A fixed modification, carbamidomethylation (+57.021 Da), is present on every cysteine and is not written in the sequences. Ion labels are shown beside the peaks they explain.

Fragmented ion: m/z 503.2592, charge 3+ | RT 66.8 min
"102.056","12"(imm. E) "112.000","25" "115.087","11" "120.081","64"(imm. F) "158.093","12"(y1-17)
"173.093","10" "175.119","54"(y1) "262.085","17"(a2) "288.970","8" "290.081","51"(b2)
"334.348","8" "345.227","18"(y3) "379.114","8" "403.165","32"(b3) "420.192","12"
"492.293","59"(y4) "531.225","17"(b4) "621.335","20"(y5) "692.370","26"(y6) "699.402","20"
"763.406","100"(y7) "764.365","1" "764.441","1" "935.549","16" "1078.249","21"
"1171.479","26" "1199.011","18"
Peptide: CELQTLAAEFGLR
Confidence: 99%
Chemical formula: C65H106N18O21S; Calculated monoisotopic mass: 1506.7501 Da; Bonds covered: 9 of 12; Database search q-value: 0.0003; Source protein: Hydrogenase, Fe-only (TPE_0919, S5ZTE2); Location: 110-122; Residues the ladder does not order: C1-E2, T5-L6, G11-L12

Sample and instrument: The sample: organism: Treponema pedis; material: cell pellet. Protein digestion was performed with trypsin. The instrument used was Q Exactive.